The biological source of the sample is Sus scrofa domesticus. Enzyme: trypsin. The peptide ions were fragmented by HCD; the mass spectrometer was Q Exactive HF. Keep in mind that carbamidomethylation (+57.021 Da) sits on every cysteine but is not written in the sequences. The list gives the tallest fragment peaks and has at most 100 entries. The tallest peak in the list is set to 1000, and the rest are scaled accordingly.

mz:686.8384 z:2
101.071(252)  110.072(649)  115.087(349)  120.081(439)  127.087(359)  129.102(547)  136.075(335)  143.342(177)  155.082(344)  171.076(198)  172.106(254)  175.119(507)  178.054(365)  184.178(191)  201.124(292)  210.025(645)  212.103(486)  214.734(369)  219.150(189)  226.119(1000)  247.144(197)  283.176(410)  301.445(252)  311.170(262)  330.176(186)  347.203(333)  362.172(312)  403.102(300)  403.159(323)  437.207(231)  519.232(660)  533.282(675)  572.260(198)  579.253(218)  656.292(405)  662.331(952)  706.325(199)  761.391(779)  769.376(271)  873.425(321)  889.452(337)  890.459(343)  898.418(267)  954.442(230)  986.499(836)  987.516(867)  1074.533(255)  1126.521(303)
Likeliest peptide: VFDLELHPSCR
Probability correct: 99%
Cleavages seen: 7 of 10
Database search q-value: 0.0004
Measured neutral mass: 1371.662 Da
Residues whose order the peaks leave open: V1-F2, P8-C10
Identified fragments:
519.232: y4
110.072: imm(H)
175.119: y1
120.081: imm(F)
656.292: y5
362.172: b3
1126.521: y9
769.376: y6
898.418: y7
247.144: b2
219.150: a2
Looks chimeric with: GPGVGSGPGGSATSPQVEWTAR [z=3] - b2 155.082, b3 212.103, b4 311.170, y3 347.203, y4 533.282, y6 761.391, y7 889.452, y8 986.499